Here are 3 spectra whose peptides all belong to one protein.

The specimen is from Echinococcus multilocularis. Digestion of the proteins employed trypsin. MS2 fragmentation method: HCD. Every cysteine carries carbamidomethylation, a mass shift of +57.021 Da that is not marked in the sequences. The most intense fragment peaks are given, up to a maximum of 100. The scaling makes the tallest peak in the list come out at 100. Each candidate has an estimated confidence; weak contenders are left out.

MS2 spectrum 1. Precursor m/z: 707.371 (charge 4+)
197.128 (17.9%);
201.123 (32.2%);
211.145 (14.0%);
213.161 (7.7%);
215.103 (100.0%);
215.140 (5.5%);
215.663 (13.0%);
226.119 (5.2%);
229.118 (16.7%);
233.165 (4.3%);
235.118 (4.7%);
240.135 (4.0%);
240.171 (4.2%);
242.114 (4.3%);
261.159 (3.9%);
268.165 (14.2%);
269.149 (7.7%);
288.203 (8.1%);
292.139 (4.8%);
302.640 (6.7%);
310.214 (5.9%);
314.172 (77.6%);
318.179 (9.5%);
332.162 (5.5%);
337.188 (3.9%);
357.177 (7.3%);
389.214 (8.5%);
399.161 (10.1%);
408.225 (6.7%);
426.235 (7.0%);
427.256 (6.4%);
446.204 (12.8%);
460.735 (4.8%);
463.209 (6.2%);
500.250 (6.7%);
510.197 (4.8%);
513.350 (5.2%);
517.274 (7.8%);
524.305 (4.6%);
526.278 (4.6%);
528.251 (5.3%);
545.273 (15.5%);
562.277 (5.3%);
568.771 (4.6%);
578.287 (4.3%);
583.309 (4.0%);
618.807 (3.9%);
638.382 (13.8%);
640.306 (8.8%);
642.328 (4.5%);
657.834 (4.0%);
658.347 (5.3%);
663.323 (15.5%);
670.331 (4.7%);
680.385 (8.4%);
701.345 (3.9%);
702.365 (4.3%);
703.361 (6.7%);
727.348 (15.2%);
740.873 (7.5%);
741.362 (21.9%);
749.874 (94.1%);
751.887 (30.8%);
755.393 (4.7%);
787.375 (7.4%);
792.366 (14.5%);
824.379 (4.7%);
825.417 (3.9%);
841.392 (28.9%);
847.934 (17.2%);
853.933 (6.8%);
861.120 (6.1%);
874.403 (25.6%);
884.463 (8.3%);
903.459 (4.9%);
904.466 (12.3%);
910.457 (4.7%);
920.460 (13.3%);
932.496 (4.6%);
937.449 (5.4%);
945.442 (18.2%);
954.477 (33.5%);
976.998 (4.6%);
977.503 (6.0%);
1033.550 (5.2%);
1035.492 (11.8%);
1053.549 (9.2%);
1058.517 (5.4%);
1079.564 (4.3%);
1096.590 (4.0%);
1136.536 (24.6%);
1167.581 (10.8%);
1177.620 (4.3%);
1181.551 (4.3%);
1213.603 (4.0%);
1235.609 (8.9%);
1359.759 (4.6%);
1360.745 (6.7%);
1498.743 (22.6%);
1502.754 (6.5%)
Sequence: VEQLGPHLFVGFPGLVTDKETVCQR [high]
Identified fragments:
a(2)	201.123
b(2)	229.118
internal LGP	268.165
internal GPH	292.139
y(5)^2+	332.162
b(3)	357.177
y(7)^2+	460.735
y(3)	463.209
y(4)	562.277
y(9)^2+	568.771
internal PGLVTD	583.309
y(5)	663.323
y(12)^2+	703.361
y(13)^2+	751.887
y(6)	792.366
y(14)^2+	825.417
y(15)^2+	853.933
y(16)^2+	903.459
y(7)	920.460
y(17)^2+	976.998
y(17)^2+ isotope	977.503
y(18)^2+	1033.550
y(8)	1035.492
y(9)	1136.536
b(11)	1177.620
y(10)	1235.609
y(13)	1502.754
Further peaks fit a co-eluting peptide: DVVLPVPSFNVLNGGSHAGNK (3+, m/z 707.71): b(2) 215.103, b(3) 314.172, y(3) 318.179, y(4) 389.214, b(4) 427.256, b(5) 524.305, y(7) 670.331, y(8) 727.348, y(9) 841.392, y(10) 954.477, y(11) 1053.549, y(12) 1167.581, y(15) 1498.743

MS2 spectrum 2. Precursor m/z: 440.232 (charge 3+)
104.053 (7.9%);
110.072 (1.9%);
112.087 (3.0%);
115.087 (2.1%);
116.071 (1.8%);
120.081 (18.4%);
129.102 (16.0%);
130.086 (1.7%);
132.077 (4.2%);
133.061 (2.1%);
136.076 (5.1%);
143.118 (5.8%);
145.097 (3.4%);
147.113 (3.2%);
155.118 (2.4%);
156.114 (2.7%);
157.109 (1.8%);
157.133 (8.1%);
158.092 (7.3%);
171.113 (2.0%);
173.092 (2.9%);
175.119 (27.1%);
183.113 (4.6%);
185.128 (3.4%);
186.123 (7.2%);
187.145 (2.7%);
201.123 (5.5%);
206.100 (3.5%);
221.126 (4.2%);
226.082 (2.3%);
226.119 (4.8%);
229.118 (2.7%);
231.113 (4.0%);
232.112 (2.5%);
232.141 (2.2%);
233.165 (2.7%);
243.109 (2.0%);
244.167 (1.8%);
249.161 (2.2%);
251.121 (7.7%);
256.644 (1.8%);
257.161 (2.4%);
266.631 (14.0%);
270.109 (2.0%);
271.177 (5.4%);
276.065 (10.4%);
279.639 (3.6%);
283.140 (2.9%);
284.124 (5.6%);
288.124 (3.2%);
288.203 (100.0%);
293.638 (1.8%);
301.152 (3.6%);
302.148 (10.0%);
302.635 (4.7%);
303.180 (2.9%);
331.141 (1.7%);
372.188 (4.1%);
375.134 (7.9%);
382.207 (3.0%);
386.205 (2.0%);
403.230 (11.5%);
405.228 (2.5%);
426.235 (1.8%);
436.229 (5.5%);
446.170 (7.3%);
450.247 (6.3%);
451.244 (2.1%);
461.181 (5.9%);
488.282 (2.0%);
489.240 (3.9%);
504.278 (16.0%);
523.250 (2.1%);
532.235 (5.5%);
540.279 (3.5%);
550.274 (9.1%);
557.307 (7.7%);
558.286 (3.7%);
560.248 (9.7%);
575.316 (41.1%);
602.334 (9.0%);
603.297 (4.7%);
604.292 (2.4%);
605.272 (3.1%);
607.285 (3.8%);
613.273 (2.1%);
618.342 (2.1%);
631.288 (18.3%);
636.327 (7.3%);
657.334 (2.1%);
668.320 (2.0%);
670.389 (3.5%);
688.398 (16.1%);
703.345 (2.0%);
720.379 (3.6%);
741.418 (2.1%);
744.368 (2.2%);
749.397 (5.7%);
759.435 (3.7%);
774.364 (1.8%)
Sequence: GKDCVAIATDLR [high]
Identified fragments:
imm R-17	112.087
internal VA-28	143.118
internal AT-28	145.097
y(1)-18	157.109
internal AI-28	157.133
y(1)-17	158.092
internal VA	171.113
internal AT	173.092
y(1)	175.119
internal AI	185.128
b(2)	186.123
internal DL-28	201.123
internal DL	229.118
y(2)-17	271.177
internal DC	276.065
b(3)-18	283.140
b(3)-17	284.124
y(2)	288.203
b(3)	301.152
internal CVA	331.141
internal DCV	375.134
y(3)-17	386.205
y(3)	403.230
internal DCVA	446.170
b(4)	461.181
y(4)	504.278
y(5)-18	557.307
y(5)-17	558.286
b(5)	560.248
y(5)	575.316
b(6)-18	613.273
b(6)	631.288
y(6)-18	670.389
y(6)	688.398
y(7)-18	741.418
b(7)	744.368
y(7)	759.435
Further peaks fit a co-eluting peptide: M[Oxidation]KPQVGINGFGR (3+, m/z 440.57): y(2) 232.141, y(4) 436.229, y(5) 550.274, b(6) 657.334, y(7) 720.379

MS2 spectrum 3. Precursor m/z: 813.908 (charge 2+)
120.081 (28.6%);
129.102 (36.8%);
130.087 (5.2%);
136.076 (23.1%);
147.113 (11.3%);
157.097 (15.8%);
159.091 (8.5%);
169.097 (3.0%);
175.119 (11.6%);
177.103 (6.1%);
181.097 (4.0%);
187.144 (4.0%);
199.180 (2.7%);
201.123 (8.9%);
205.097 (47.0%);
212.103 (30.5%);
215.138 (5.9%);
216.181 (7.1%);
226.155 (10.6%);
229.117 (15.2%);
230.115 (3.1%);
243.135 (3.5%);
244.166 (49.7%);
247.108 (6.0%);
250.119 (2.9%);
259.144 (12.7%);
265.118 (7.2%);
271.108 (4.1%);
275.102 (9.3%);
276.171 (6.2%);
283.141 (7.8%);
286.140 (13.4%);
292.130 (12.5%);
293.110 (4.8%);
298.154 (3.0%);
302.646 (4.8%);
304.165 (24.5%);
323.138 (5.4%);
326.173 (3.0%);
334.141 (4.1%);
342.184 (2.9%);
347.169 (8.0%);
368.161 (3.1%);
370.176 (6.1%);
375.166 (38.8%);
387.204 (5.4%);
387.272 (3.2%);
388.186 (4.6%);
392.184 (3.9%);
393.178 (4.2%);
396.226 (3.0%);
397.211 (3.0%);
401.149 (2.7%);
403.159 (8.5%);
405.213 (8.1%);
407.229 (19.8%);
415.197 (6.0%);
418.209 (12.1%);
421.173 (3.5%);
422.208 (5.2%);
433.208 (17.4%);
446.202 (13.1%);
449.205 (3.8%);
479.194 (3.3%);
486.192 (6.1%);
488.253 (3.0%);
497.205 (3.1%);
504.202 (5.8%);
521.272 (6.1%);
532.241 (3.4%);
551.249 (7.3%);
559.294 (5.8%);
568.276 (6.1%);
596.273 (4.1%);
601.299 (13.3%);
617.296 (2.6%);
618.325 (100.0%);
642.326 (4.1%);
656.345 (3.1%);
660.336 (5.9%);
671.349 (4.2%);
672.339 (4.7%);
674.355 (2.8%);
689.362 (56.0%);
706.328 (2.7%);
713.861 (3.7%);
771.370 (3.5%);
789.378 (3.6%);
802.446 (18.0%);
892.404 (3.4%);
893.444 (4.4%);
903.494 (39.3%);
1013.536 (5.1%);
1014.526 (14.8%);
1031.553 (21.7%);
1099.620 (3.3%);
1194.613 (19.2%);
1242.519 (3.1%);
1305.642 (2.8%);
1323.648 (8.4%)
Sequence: FGVEYQTIAPNYPK [fairly high]
Identified fragments:
imm F	120.081
y(1)-18	129.102
y(1)-17	130.087
imm Y	136.076
y(1)	147.113
internal GV	157.097
internal AP	169.097
a(2)	177.103
internal TI-28	187.144
internal VE-28	201.123
b(2)	205.097
internal PN	212.103
internal TI	215.138
y(2)-18	226.155
internal VE	229.117
internal QT	230.115
y(2)	244.166
a(3)	276.171
internal APN	283.141
internal GVE	286.140
internal YQ	292.130
b(3)	304.165
internal PNY	375.166
internal VEY	392.184
internal YQT	393.178
internal IAPN	396.226
internal EYQ-18	403.159
a(4)	405.213
y(3)	407.229
b(4)-18	415.197
internal EYQ	421.173
b(4)	433.208
internal APNY	446.202
internal GVEY	449.205
y(4)	521.272
a(5)	568.276
b(5)	596.273
y(5)-17	601.299
y(5)	618.325
y(6)-17	672.339
y(6)	689.362
y(7)	802.446
y(8)	903.494
y(9)-18	1013.536
y(9)-17	1014.526
y(9)	1031.553
y(10)	1194.613
y(11)-18	1305.642
y(11)	1323.648

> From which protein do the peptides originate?
Proteasome subunit beta (EmuJ_001064900, A0A068YL23).

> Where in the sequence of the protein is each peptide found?
GKDCVAIATDLR (16-27), FGVEYQTIAPNYPK (28-41), VEQLGPHLFVGFPGLVTDKETVCQR (42-66).

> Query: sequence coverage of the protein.
51 of 205 residues (25%).